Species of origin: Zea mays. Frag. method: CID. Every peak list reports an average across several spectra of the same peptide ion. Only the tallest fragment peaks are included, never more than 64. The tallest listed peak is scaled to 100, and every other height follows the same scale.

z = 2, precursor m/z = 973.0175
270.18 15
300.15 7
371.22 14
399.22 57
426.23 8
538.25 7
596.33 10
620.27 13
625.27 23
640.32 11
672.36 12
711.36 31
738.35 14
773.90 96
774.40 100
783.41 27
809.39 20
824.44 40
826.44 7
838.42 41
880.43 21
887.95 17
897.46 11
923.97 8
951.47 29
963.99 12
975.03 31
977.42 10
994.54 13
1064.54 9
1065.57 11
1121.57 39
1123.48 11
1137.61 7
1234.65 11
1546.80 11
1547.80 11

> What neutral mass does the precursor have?
1944.020 Da = 2 × (m/z − 1.00728).

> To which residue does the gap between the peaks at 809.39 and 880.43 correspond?
The interval measures 71.04 and matches alanine (A), residue mass 71.04.

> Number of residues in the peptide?
20 residues.

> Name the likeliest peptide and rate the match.
VAVEPSGAIGLAAALSDEFK - 99%

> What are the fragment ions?
774.40 y16++ M+1
773.90 y16++
399.22 b4
838.42 y17++
824.44 b9
1121.57 y11
711.36 b8
951.47 y9
625.27 y5
880.43 y8
809.39 y7
887.95 y18++
270.18 b3
738.35 y6
371.22 a4
994.54 b11
963.99 p-H2O++
1234.65 y12
1065.57 b12
1547.80 y16 M+1
640.32 b7
1546.80 y16
1064.54 y10
426.23 int. PSGAI
300.15 int. AVE
538.25 y4

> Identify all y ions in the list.
y4, y5, y6, y7, y8, y9, y10, y11, y12, y16, y17 and y18.